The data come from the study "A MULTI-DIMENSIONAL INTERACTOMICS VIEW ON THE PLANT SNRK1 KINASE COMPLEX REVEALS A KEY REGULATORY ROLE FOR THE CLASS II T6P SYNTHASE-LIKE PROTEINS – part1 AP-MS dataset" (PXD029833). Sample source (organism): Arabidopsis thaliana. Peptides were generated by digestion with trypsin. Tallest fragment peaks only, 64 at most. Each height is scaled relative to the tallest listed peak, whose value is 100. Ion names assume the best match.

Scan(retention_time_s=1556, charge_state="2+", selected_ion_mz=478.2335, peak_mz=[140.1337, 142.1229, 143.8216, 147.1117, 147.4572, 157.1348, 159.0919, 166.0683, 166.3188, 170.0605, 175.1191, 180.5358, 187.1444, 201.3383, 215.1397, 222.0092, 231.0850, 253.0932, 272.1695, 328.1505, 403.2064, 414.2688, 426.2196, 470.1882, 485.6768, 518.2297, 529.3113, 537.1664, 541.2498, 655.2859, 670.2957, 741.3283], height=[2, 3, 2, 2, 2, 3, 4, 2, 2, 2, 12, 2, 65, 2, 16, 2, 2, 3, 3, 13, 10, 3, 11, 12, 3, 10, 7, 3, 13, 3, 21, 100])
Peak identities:
y1	175.1191
y3	426.2196
y4	541.2498
y5	670.2957
y6	741.3283
b2	215.1397
a2	187.1444
Candidate: TLAEDNHR (99%)
Modified residues: none
Chemical formula: C38H62N14O15
Calculated monoisotopic mass: 954.4519 Da
Mass error: +0.6 ppm
Cleavages seen: 5 of 7
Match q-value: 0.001
Neutral mass: 954.452 Da